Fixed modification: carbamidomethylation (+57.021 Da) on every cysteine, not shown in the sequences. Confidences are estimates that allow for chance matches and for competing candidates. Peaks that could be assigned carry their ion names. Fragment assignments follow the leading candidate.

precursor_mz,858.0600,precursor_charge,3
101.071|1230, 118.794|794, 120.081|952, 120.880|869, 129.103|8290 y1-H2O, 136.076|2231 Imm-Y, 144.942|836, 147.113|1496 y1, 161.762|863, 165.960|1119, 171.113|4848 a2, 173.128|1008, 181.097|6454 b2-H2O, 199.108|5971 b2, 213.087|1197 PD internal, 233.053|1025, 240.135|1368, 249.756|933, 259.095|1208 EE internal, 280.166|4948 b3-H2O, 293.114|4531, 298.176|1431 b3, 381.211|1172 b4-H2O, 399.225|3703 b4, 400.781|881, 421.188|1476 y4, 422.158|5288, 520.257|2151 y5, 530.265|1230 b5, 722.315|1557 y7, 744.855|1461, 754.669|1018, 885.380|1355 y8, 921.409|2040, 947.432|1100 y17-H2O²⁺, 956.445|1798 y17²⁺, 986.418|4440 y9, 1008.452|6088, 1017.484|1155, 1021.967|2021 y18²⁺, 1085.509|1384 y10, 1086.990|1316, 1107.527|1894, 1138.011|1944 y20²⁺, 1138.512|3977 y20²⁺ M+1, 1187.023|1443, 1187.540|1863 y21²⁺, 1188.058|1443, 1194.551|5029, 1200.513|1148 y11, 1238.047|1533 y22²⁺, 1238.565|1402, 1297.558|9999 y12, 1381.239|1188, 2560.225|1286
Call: PTVTMMQ(+0.98)VEEKPDVTYSDVGGCK [high]
Calculated monoisotopic mass: 2571.1543 Da | Cleavages seen: 15 of 22 | Protein match: 26S proteasome regulatory subunit 7 (PSMC2, P35998) | Protein's organism: Homo sapiens | Observed mass: 2571.158 Da | Order not shown by the fragments: Q7-K11, S17-D18, G20-C22

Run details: Organism of origin: Homo sapiens. Experimental condition: strain: MCF7; material: cell line. The spectra were recorded with HCD fragmentation.